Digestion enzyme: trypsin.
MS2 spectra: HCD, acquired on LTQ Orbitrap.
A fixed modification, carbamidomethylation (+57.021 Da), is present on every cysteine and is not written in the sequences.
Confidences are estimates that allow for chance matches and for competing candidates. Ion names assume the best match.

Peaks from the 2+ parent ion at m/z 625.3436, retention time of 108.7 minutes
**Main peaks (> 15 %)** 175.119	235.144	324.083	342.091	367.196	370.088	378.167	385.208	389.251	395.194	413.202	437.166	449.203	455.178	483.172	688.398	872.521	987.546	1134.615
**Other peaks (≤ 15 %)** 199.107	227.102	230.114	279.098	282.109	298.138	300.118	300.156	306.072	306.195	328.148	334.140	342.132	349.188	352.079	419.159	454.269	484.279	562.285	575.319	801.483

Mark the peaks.
175.119: y1; 389.251: y3; 575.319: y5; 688.398: y6; 801.483: y7; 872.521: y8; 987.546: y9; 1134.615: y10; 378.167: b3; 449.203: b4; 562.285: b5; 235.144: a2; 300.156: internal DAL; 334.140: internal FDA

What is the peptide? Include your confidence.
1. [+28.0313]-SFDALLADLTR, 90%